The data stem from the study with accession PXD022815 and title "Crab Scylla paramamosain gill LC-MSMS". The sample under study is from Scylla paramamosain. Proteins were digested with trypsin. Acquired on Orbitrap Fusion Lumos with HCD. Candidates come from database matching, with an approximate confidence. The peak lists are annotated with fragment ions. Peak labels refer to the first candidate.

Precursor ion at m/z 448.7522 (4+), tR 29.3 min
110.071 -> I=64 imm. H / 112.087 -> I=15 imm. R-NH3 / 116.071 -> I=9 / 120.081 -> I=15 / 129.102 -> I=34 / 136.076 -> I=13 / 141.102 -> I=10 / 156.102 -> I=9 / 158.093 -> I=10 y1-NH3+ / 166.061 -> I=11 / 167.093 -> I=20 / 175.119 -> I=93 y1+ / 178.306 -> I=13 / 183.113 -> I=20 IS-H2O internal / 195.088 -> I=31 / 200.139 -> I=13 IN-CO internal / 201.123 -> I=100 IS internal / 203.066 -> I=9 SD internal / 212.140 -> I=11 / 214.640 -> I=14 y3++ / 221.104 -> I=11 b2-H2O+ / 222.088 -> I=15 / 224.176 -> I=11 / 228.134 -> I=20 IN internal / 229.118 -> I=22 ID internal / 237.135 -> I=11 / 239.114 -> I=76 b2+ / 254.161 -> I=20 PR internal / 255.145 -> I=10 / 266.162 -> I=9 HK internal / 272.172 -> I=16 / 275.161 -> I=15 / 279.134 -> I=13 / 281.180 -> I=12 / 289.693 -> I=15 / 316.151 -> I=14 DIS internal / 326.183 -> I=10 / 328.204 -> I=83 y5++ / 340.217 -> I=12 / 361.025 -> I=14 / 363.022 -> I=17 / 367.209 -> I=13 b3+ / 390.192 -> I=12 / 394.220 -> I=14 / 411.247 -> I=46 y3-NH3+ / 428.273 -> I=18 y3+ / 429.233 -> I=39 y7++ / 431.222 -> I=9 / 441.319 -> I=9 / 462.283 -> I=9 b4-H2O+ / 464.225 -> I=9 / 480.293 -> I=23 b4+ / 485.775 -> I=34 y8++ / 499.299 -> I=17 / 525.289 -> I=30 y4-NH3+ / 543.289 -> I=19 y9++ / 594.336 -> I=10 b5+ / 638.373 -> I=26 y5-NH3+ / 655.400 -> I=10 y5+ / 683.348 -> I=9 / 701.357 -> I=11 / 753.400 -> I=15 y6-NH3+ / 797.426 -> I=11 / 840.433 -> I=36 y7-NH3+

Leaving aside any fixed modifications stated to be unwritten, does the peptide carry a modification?
None.

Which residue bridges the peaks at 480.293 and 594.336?
They sit 114.043 apart, and that matches asparagine (N) (residue mass 114.043).

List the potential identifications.
THKINIDISDLNPRR, probability 99%